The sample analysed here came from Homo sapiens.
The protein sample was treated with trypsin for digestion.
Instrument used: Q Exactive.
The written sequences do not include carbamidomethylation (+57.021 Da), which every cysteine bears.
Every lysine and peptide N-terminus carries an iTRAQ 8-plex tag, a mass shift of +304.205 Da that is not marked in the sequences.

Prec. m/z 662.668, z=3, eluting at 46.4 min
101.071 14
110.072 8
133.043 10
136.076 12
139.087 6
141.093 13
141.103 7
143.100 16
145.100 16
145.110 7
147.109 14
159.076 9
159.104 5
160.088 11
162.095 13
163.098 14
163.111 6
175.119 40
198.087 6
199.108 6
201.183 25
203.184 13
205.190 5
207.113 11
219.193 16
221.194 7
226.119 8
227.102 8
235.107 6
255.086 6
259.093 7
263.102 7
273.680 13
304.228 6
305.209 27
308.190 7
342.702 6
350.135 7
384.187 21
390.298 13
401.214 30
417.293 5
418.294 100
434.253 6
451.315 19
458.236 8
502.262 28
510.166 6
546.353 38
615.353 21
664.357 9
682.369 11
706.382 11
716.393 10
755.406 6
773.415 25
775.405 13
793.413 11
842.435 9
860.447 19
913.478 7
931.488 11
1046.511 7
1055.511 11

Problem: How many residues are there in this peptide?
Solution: Length: 15 residues.

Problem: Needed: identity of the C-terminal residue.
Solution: Arginine (R).

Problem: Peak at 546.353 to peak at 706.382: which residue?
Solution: The residue matching the gap of 160.029 is cysteine (C) with carbamidomethylation, residue mass 160.031.

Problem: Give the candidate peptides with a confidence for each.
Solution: IQCSFDASGTLTPER
Confidence: firm, 99%

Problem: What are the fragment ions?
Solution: imm. Q = 101.071; imm. C(cam) = 133.043; internal AS = 159.076; y1 = 175.119; internal TP = 199.108; internal SF-CO = 207.113; internal PE = 227.102; internal SF = 235.107; internal FD = 263.102; internal SFD = 350.135; y3-NH3 = 384.187; a1 = 390.298; y3 = 401.214; b1 = 418.294; y4 = 502.262; internal CSFD = 510.166; b2 = 546.353; y5 = 615.353; b3 = 706.382; y6 = 716.393; y7-H2O = 755.406; y7 = 773.415; b4-H2O = 775.405; b4 = 793.413; y8-H2O = 842.435; y8 = 860.447; y9-H2O = 913.478; y9 = 931.488; y10 = 1046.511; b6 = 1055.511

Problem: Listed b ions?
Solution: b1, b2, b3, b4 and b6.